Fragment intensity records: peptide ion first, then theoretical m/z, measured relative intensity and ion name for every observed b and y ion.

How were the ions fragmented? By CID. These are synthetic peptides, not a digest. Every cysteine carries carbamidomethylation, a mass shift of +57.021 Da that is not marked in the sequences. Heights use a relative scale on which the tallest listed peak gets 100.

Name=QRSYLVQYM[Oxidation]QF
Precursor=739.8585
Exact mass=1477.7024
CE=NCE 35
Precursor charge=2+
285.167 = 5 <b2>
294.145 = 20 <y2>
372.199 = 2 <b3>
374.211 = 1 <b6++>
438.240 = 1 <b7++>
441.180 = 28 <y3>
519.772 = 3 <b8++>
535.262 = 11 <b4>
593.290 = 12 <b9++>
604.244 = 45 <y4>
648.346 = 69 <b5>
657.319 = 35 <b10++>
732.302 = 1 <y5>
747.415 = 100 <b6>
831.371 = 33 <y6>
875.473 = 69 <b7>
944.455 = 9 <y7>
1038.537 = 37 <b8>
1107.518 = 2 <y8>
1185.572 = 36 <b9>
1194.550 = 7 <y9>
1313.631 = 1 <b10>
1350.651 = 1 <y10>

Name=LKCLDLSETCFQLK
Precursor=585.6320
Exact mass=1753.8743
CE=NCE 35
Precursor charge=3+
194.631 = 1 <y3++>
242.186 = 31 <b2>
258.154 = 3 <b4++>
260.197 = 56 <y2>
268.166 = 2 <y4++>
315.668 = 5 <b5++>
348.181 = 16 <y5++>
372.210 = 15 <b6++>
388.255 = 17 <y3>
398.705 = 37 <y6++>
402.217 = 7 <b3>
415.726 = 12 <b7++>
463.226 = 23 <y7++>
480.247 = 50 <b8++>
506.742 = 38 <y8++>
515.301 = 22 <b4>
530.771 = 53 <b9++>
535.324 = 55 <y4>
563.284 = 26 <y9++>
610.786 = 15 <b10++>
630.328 = 18 <b5>
677.340 = 4 <y11++>
684.320 = 22 <b11++>
695.354 = 57 <y5>
743.412 = 39 <b6>
748.350 = 65 <b12++>
757.355 = 30 <y12++>
796.402 = 100 <y6>
804.892 = 27 <b13++>
821.402 = 9 <y13++>
830.444 = 22 <b7>
925.445 = 28 <y7>
959.487 = 14 <b8>
1012.477 = 7 <y8>
1060.534 = 3 <b9>
1125.561 = 1 <y9>
1220.565 = 1 <b10>
1240.588 = 1 <y10>
1367.633 = 2 <b11>

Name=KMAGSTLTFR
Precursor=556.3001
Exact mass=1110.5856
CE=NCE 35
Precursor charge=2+
175.119 = 2 <y1>
238.120 = 1 <b5++>
260.143 = 6 <b2>
319.187 = 1 <y5++>
322.187 = 2 <y2>
331.180 = 3 <b3>
345.186 = 1 <b7++>
388.201 = 2 <b4>
391.214 = 1 <y7++>
395.710 = 1 <b8++>
423.235 = 5 <y3>
426.732 = 1 <y8++>
469.244 = 1 <b9++>
475.233 = 3 <b5>
492.253 = 7 <y9++>
536.319 = 7 <y4>
576.281 = 2 <b6>
637.367 = 9 <y5>
689.365 = 4 <b7>
724.399 = 7 <y6>
781.420 = 30 <y7>
790.413 = 2 <b8>
852.457 = 100 <y8>
937.481 = 4 <b9>
983.498 = 93 <y9>

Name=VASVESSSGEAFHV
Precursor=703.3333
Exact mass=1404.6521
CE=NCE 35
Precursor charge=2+
255.145 = 12 <y2>
258.145 = 5 <b3>
357.213 = 6 <b4>
402.214 = 11 <y3>
417.193 = 1 <y8++>
473.251 = 42 <y4>
486.256 = 15 <b5>
525.230 = 7 <y10++>
573.288 = 6 <b6>
574.765 = 5 <y11++>
602.293 = 14 <y5>
618.281 = 32 <y12++>
644.794 = 36 <b13++>
653.799 = 5 <y13++>
659.315 = 57 <y6>
660.320 = 20 <b7>
746.347 = 52 <y7>
747.352 = 21 <b8>
804.373 = 5 <b9>
833.379 = 54 <y8>
920.411 = 100 <y9>
933.416 = 23 <b10>
1004.453 = 8 <b11>
1049.453 = 89 <y10>
1148.522 = 13 <y11>
1151.521 = 11 <b12>
1235.554 = 23 <y12>
1288.580 = 1 <b13>
1306.591 = 1 <y13>

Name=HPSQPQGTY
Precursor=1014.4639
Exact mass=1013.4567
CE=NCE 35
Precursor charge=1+
340.150 = 1 <y3>
450.210 = 6 <b4>
468.209 = 1 <y4>
547.262 = 15 <b5>
565.262 = 100 <y5>
675.321 = 13 <b6>
693.320 = 15 <y6>
732.342 = 2 <b7>
780.352 = 27 <y7>
833.390 = 6 <b8>
877.405 = 34 <y8>

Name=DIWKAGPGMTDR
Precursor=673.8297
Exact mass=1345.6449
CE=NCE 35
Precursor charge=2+
229.118 = 4 <b2>
290.146 = 2 <y2>
336.179 = 1 <b6++>
338.658 = 1 <y6++>
367.169 = 1 <y7++>
384.706 = 1 <b7++>
391.194 = 3 <y3>
402.687 = 1 <y8++>
413.216 = 1 <b8++>
415.198 = 9 <b3>
466.735 = 21 <y9++>
478.737 = 1 <b9++>
522.234 = 3 <y4>
529.260 = 1 <b10++>
543.293 = 10 <b4>
559.774 = 43 <y10++>
579.255 = 2 <y5>
614.330 = 25 <b5>
616.316 = 26 <y11++>
733.330 = 77 <y7>
768.404 = 1 <b7>
804.367 = 100 <y8>
932.462 = 18 <y9>
956.466 = 2 <b9>
1057.514 = 2 <b10>
1118.541 = 5 <y10>
1172.541 = 10 <b11>
1231.625 = 1 <y11>

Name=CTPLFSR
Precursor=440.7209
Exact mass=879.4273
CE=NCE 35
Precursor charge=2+
175.119 = 1 <y1>
262.086 = 38 <b2>
262.151 = 38 <y2>
310.182 = 10 <y5++>
359.138 = 1 <b3>
360.706 = 1 <y6++>
409.219 = 5 <y3>
472.222 = 2 <b4>
522.303 = 1 <y4>
619.291 = 100 <b5>
619.356 = 100 <y5>
706.323 = 1 <b6>
720.404 = 1 <y6>

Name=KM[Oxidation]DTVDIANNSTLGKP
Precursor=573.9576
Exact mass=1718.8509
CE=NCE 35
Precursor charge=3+
196.086 = 1 <b3++>
244.166 = 2 <y2>
258.163 = 1 <y5++>
276.138 = 1 <b2>
296.144 = 1 <b5++>
301.187 = 2 <y3>
358.701 = 1 <y7++>
391.165 = 1 <b3>
410.199 = 2 <b7++>
414.271 = 3 <y4>
445.718 = 4 <b8++>
451.241 = 1 <y9++>
492.212 = 1 <b4>
502.740 = 2 <b9++>
507.783 = 20 <y10++>
515.319 = 2 <y5>
559.761 = 4 <b10++>
565.296 = 19 <y11++>
591.281 = 1 <b5>
602.351 = 1 <y6>
603.277 = 2 <b11++>
653.801 = 2 <b12++>
665.354 = 1 <y13++>
706.308 = 2 <b6>
710.343 = 9 <b13++>
716.394 = 2 <y7>
722.868 = 1 <y14++>
738.854 = 6 <b14++>
796.385 = 2 <y15++>
802.901 = 100 <b15++>
819.392 = 2 <b7>
830.437 = 2 <y8>
890.429 = 1 <b8>
901.474 = 1 <y9>
1004.472 = 1 <b9>
1014.558 = 2 <y10>
1118.515 = 1 <b10>
1205.547 = 1 <b11>
1306.594 = 1 <b12>
1329.701 = 1 <y13>
1419.678 = 1 <b13>
1476.700 = 1 <b14>

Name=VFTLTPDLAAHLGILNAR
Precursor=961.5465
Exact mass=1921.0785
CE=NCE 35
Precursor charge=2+
348.192 = 5 <b3>
360.199 = 3 <y3>
461.276 = 2 <b4>
473.283 = 6 <y4>
482.788 = 1 <y9++>
518.307 = 1 <y10++>
562.324 = 3 <b5>
574.849 = 4 <y11++>
586.367 = 3 <y5>
632.362 = 1 <y12++>
640.356 = 1 <b12++>
643.389 = 22 <y6>
659.376 = 75 <b6>
680.888 = 34 <y13++>
725.409 = 1 <b14++>
731.412 = 15 <y14++>
756.473 = 19 <y7>
774.403 = 28 <b7>
781.951 = 5 <b15++>
787.954 = 14 <y15++>
838.478 = 20 <y16++>
838.972 = 20 <b16++>
874.491 = 2 <b17++>
887.487 = 4 <b8>
893.532 = 30 <y8>
964.569 = 1 <y9>
1029.562 = 3 <b10>
1035.606 = 17 <y10>
1148.690 = 25 <y11>
1166.620 = 10 <b11>
1263.717 = 52 <y12>
1279.704 = 12 <b12>
1336.726 = 2 <b13>
1360.770 = 100 <y13>
1449.810 = 7 <b14>
1461.817 = 21 <y14>
1562.894 = 3 <b15>
1574.901 = 1 <y15>
1675.949 = 1 <y16>
1676.937 = 2 <b16>
1747.974 = 19 <b17>

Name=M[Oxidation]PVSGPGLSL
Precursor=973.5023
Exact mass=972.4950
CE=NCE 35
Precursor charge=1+
332.218 = 1 <y3>
344.164 = 8 <b3>
389.239 = 1 <y4>
431.196 = 8 <b4>
486.292 = 61 <y5>
488.217 = 14 <b5>
543.314 = 51 <y6>
585.270 = 1 <b6>
630.346 = 100 <y7>
642.292 = 6 <b7>
729.414 = 32 <y8>
755.376 = 91 <b8>
826.467 = 8 <y9>
842.408 = 48 <b9>

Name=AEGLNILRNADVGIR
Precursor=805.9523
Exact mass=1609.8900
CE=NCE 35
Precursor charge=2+
258.108 = 1 <b3>
288.203 = 1 <y2>
345.224 = 2 <y3>
371.193 = 1 <b4>
444.293 = 73 <y4>
485.235 = 1 <b5>
491.277 = 1 <b9++>
507.296 = 1 <y9++>
559.320 = 2 <y5>
563.838 = 1 <y10++>
584.309 = 1 <b11++>
598.320 = 1 <b6>
620.860 = 7 <y11++>
630.357 = 2 <y6>
633.844 = 1 <b12++>
662.354 = 1 <b13++>
677.402 = 1 <y12++>
705.912 = 51 <y13++>
711.404 = 1 <b7>
718.896 = 1 <b14++>
744.400 = 5 <y7>
770.434 = 1 <y14++>
867.505 = 3 <b8>
900.501 = 1 <y8>
981.548 = 6 <b9>
1013.585 = 1 <y9>
1052.585 = 2 <b10>
1126.669 = 1 <y10>
1167.612 = 100 <b11>
1240.712 = 1 <y11>
1266.680 = 3 <b12>
1323.702 = 2 <b13>
1410.818 = 1 <y13>
1436.786 = 7 <b14>

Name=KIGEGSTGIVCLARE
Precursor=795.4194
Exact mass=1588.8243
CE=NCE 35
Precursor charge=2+
242.186 = 2 <b2>
299.208 = 1 <b3>
304.162 = 7 <y2>
337.179 = 1 <b7++>
365.690 = 1 <b8++>
375.199 = 12 <y3>
422.232 = 2 <b9++>
428.250 = 11 <b4>
430.737 = 1 <y7++>
459.247 = 1 <y8++>
471.766 = 1 <b10++>
485.272 = 3 <b5>
488.283 = 11 <y4>
553.287 = 1 <y10++>
572.304 = 5 <b6>
608.324 = 7 <b12++>
646.319 = 2 <y12++>
648.313 = 63 <y5>
673.352 = 10 <b7>
674.830 = 5 <y13++>
721.893 = 51 <b14++>
730.373 = 31 <b8>
731.372 = 49 <y14++>
747.382 = 62 <y6>
843.457 = 19 <b9>
860.466 = 12 <y7>
917.487 = 63 <y8>
942.525 = 19 <b10>
1018.535 = 36 <y9>
1102.556 = 7 <b11>
1105.567 = 25 <y10>
1162.589 = 86 <y11>
1215.640 = 11 <b12>
1286.677 = 6 <b13>
1291.631 = 12 <y12>
1348.653 = 100 <y13>
1461.737 = 24 <y14>

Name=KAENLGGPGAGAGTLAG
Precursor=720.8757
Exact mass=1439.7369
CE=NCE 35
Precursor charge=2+
260.160 = 3 <y3>
329.182 = 3 <b3>
361.208 = 1 <y4>
418.230 = 4 <y5>
443.225 = 3 <b4>
448.235 = 1 <b10++>
476.746 = 1 <b11++>
489.267 = 3 <y6>
512.265 = 2 <b12++>
546.288 = 19 <y7>
556.309 = 23 <b5>
591.299 = 15 <b14++>
613.330 = 14 <b6>
617.325 = 8 <y8>
647.841 = 80 <b15++>
670.352 = 29 <b7>
683.360 = 100 <b16++>
767.405 = 3 <b8>
771.400 = 23 <y10>
824.426 = 9 <b9>
828.421 = 15 <y11>
885.442 = 27 <y12>
895.463 = 38 <b10>
952.485 = 10 <b11>
998.527 = 6 <y13>
1023.522 = 21 <b12>
1080.543 = 7 <b13>
1112.569 = 6 <y14>
1181.591 = 18 <b14>
1241.612 = 2 <y15>
1294.675 = 2 <b15>
1312.649 = 1 <y16>